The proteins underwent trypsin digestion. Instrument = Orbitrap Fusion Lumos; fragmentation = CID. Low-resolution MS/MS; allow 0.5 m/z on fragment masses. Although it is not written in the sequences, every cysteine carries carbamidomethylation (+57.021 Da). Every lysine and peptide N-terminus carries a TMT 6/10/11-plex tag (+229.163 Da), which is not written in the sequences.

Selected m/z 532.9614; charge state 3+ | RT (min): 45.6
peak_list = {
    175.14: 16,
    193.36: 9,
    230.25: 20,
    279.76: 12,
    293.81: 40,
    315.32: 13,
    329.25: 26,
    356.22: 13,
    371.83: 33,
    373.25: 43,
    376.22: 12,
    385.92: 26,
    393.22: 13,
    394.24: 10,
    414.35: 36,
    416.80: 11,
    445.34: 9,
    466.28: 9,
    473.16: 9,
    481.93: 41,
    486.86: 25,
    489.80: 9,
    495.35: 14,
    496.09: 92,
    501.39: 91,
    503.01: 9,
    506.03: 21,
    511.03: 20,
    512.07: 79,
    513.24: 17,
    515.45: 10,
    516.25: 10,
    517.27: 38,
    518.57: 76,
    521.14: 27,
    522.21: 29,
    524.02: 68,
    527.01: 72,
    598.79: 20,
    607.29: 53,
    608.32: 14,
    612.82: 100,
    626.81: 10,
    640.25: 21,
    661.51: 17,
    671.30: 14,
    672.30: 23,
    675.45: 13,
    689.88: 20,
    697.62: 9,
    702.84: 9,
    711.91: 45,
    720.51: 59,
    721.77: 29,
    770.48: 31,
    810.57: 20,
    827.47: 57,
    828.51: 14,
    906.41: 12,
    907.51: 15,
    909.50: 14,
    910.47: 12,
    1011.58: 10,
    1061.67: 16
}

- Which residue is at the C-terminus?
  Arginine, R.

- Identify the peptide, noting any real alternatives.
  RAEAIGYAYPTR - 99%

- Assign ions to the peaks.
  175.14,y1
293.81,b3++
329.25,b4++
356.22,y3-NH3
373.25,y3
385.92,y6++ or b5++
414.35,y7++ or b6++
486.86,b7-H2O++
496.09,b7++
527.01,precursor-H2O+++
607.29,y5
608.32,y5 M+1
612.82,b9++
661.51,b10++
702.84,b11-H2O++
711.91,b11++
770.48,b5 or y6
827.47,b6 or y7
1011.58,y9
1061.67,b8

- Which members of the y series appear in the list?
  y1, y3, y5 and y9.

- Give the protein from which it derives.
  UPF0764 protein C16orf89 (C16orf89, Q6UX73), residues 237 to 248.

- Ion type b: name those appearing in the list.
  b3, b4, b7, b8, b9, b10 and b11.

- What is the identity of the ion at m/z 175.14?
  m/z 175.14 = y1; the last residue (R), charge 1+.